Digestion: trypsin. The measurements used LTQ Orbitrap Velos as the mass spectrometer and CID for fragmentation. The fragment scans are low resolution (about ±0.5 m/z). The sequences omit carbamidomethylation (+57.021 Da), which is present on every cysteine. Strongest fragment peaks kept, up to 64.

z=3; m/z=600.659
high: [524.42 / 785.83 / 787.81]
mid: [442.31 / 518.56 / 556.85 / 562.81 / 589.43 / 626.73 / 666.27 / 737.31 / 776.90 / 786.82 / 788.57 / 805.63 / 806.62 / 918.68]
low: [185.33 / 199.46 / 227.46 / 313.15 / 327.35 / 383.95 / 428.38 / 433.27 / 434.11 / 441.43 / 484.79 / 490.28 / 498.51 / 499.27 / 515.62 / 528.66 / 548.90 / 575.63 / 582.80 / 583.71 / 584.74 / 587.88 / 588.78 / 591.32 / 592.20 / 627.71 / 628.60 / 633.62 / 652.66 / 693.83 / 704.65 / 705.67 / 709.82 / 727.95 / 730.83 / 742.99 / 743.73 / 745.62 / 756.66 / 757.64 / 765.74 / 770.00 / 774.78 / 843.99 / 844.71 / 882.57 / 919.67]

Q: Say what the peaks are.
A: 633.62 is y5, 704.65 is y6 +A, 805.63 is y7 +T, 918.68 is y8 +L, 528.66 is y9 2+ +H, 626.73 is y11 2+ +PV, 693.83 is y12 2+ +K(+6.02), 737.31 is y13 2+ +S, 785.83 is y14 2+ +P, 524.42 is y14 3+, 562.81 is y15 3+ +D, 882.57 is b8, 498.51 is b9 2+ +L, 705.67 is y6 isotope, 806.62 is y7 isotope, 919.67 is y8 isotope

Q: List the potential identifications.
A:
1. DDPSK(+6.02)PVHLTAFLGYK(+6.02)	very strong, 98%

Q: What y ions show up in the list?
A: y5, y6, y7, y8, y9, y11, y12, y13, y14 and y15.

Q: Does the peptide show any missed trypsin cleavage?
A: Zero.

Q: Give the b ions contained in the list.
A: b8 and b9.